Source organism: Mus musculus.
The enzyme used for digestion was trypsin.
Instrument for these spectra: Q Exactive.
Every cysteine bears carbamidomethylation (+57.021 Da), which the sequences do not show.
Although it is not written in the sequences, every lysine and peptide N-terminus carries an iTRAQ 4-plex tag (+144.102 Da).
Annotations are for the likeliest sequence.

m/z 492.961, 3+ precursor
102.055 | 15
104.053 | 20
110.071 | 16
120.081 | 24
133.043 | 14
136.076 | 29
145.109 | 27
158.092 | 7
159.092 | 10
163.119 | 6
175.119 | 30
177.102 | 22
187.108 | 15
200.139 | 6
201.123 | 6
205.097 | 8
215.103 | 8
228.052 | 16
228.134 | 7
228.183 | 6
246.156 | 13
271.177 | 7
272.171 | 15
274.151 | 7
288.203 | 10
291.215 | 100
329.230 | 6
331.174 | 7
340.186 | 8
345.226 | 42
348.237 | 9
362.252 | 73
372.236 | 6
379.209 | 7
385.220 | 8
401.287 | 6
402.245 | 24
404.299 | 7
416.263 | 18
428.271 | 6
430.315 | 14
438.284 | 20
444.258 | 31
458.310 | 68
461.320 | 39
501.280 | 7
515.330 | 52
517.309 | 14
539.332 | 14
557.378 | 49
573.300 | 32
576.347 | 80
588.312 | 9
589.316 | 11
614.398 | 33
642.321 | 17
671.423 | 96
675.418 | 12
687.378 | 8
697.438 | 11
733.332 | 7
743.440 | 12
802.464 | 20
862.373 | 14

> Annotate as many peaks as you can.
104.053 -> immonium M, 145.109 -> intact tag, 187.108 -> int(VD-CO), 215.103 -> int(VD), 246.156 -> b1, 291.215 -> y1, 345.226 -> b2, 362.252 -> y2, 430.315 -> a3, 458.310 -> b3, 461.320 -> y3, 501.280 -> y8-H2O++, 557.378 -> b4, 576.347 -> y4, 671.423 -> b5, 675.418 -> y5, 802.464 -> b6

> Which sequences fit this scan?
TVIVNMVDVAK [firm, 99%]

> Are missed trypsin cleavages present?
The peptide contains none.

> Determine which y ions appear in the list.
y1, y2, y3, y4 and y5.

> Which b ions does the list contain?
b1, b2, b3, b4, b5 and b6.